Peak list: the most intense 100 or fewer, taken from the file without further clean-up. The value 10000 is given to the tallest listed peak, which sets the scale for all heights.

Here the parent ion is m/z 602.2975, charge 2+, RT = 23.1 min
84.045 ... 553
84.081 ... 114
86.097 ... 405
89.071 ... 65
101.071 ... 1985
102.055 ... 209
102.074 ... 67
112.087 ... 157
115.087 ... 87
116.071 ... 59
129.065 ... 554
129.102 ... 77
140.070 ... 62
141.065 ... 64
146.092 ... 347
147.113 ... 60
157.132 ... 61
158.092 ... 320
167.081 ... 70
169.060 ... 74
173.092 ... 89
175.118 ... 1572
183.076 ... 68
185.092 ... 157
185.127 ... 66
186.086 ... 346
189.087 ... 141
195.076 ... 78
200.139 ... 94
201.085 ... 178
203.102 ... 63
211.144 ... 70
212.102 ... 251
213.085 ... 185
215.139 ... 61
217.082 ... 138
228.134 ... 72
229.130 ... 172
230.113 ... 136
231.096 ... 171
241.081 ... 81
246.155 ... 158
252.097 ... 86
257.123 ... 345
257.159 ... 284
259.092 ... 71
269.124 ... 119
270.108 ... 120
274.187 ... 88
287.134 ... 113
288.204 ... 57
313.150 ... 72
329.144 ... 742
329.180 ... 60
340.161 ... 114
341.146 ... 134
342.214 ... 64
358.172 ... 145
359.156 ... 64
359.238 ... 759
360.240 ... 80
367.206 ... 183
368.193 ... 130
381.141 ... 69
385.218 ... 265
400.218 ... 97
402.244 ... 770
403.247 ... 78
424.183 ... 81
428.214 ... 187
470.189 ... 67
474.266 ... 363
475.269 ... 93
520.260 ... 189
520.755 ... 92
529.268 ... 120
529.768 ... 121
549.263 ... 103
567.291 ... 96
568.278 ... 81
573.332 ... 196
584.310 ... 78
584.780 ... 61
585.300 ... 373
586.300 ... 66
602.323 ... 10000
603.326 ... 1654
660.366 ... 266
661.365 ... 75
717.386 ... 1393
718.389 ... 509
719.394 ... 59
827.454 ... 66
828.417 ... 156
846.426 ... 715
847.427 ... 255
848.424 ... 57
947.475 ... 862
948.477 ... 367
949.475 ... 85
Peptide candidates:
- AGQTEGSVDLAR (prob. 99%)
Modified residues: none
Formula: C48H82N16O20
Calculated mass: 1202.5891 Da
Precursor error: -7.2 ppm
Bond coverage: 10 of 11
Protein: Riboflavin biosynthesis protein RibBA (ribBA, A0A0K2G9V5)
Location: 143-154
Measured neutral mass: 1202.580 Da
Order not shown by the fragments: A1-G2
Fragment matches:
84.045  E-H2O immonium
86.097  L/I immonium
101.071  a2
102.055  E immonium
102.074  a2 iso1
112.087  R-NH3 immonium
129.065  b2
157.132  int. LA-CO
158.092  y1-NH3
175.118  y1
185.127  int. LA
186.086  int. GQ
203.102  int. TE-CO
212.102  int. QT-H2O
213.085  int. TE-H2O
229.130  a3
230.113  int. QT
231.096  int. TE
246.155  y2
257.123  b3
269.124  int. GQT-H2O
287.134  int. GQT
340.161  b4-H2O
341.146  b4-NH3
342.214  y3-NH3
358.172  b4
359.156  int. QTE
359.238  y3
360.240  y3 iso1
470.189  b5-NH3
474.266  y4
475.269  y4 iso1
529.268  y10-H2O++
529.768  y10-H2O++ iso1
573.332  y5
660.366  y6
661.365  y6 iso1
717.386  y7
718.389  y7 iso1
719.394  y7 iso2
828.417  y8-H2O
846.426  y8
847.427  y8 iso1
848.424  y8 iso2
947.475  y9
948.477  y9 iso1
949.475  y9 iso2

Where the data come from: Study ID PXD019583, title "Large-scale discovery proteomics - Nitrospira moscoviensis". Organism: Nitrospira moscoviensis. Experimental condition: run type: fraction series; strain: M-1; genome: NZ_CP011801.1; material: cells; medium: NOB mineral salts medium with nitrite; setting: membrane bioreactor, steady state; extract: soluble protein fraction, high pH reversed-phase fractionated; fraction: high pH fraction 1. enzyme=trypsin. Instrument = Q Exactive.